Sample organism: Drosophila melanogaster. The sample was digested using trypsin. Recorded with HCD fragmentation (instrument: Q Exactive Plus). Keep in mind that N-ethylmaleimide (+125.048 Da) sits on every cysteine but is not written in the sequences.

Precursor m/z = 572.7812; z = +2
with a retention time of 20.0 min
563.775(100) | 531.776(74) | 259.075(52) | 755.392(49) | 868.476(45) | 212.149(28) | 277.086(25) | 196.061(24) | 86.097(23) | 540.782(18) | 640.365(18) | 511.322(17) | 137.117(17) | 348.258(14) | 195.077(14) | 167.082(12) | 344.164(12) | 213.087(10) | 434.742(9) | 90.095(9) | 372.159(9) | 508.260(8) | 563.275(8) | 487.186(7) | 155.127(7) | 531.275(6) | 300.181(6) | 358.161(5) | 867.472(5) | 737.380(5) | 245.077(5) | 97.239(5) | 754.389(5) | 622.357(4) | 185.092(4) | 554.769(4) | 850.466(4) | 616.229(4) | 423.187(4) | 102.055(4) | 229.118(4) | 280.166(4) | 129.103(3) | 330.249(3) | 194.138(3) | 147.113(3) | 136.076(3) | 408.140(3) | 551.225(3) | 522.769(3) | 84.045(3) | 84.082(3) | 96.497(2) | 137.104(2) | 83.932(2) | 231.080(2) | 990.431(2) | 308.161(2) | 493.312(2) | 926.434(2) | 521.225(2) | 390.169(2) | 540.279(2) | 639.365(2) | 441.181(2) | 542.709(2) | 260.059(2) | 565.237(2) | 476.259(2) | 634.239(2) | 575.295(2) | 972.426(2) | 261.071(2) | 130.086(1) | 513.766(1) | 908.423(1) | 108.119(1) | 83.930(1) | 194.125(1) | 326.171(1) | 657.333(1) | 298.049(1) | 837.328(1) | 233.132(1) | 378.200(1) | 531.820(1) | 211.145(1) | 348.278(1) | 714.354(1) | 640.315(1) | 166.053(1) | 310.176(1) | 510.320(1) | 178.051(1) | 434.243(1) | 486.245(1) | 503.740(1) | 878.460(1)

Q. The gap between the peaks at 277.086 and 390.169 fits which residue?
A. gap=113.083; residue=leucine or isoleucine (L/I); residue mass=113.084

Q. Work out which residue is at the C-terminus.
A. It is lysine (K).

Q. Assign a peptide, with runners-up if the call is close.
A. EM[Oxidation]IDEYK[Label:13C(6)15N(2)]GK[Label:13C(6)15N(2)]
ID confidence: confident, 99%
Next best: nothing close

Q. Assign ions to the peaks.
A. 84.05 (immonium E-18); 86.10 (immonium L/I); 102.06 (a1); 136.08 (immonium Y); 137.12 (y1-18); 155.13 (y1); 194.14 (y2-18); 212.15 (y2); 213.09 (b2-64); 229.12 (int(ID)); 245.08 (int(DE)); 259.08 (b2-18); 277.09 (b2); 300.18 (int(YK[Label:13C(6)15N(2)])); 326.17 (b3-64); 330.25 (y3-18); 348.26 (y3); 358.16 (int(IDE)); 372.16 (b3-18); 378.20 (y6^2); 390.17 (b3); 408.14 (int(DEY)); 434.74 (y7^2); 476.26 (y8-64^2); 486.25 (int(EYK[Label:13C(6)15N(2)]G)); 487.19 (b4-18); 493.31 (y4-18); 508.26 (y8^2); 511.32 (y4); 521.23 (int(IDEY)); 540.78 (parent-64^2); 563.78 (parent-18^2); 616.23 (b5-18); 622.36 (y5-18); 634.24 (b5); 640.37 (y5); 737.38 (y6-18); 755.39 (y6); 850.47 (y7-18); 868.48 (y7); 926.43 (b8-64); 972.43 (b8-18); 990.43 (b8)

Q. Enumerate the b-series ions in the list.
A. b2, b3, b5 and b8.

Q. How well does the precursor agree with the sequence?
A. A theoretical m/z of 572.7799 puts the error at +2.2 ppm.

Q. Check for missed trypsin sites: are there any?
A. No missed sites.

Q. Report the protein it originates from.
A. SD23213p (Fim-RD, D0IQI3), residues 58 to 66 (shared; other genes: 2).